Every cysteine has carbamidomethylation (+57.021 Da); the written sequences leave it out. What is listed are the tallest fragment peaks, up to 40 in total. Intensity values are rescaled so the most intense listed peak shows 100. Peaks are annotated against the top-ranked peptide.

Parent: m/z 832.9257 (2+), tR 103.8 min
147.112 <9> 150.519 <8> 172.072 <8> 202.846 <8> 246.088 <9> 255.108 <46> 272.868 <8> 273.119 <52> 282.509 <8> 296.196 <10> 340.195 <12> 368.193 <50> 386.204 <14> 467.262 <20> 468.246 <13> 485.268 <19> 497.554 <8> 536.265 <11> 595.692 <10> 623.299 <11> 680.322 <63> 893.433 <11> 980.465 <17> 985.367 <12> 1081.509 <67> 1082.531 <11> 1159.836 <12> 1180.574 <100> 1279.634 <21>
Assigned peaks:
147.112 y1
172.072 b2
255.108 b3-H2O
273.119 b3
368.193 b4-H2O
386.204 b4
467.262 b5-H2O
468.246 b5-NH3
485.268 b5
536.265 y6
623.299 y7
680.322 y8
893.433 y10
980.465 y11
1081.509 y12
1180.574 y13
1279.634 y14
Match: GNTLVVTSNVGSGGSTSK (0.99)
Molecular formula: C67H117N21O28; Matched intensity: 82%; Protein: alpha-amylase (TRIADDRAFT_58902, B3S3Z8); Protein positions: 396-413; Order not shown by the fragments: G1-N2, N9-V10, G13-S17

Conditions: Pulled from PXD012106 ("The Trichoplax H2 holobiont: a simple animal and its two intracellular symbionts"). Sample from Trichoplax sp. H2. Sample conditions: material: whole animals. Digestion of the proteins employed trypsin. Instrument: Q Exactive; fragmentation: HCD.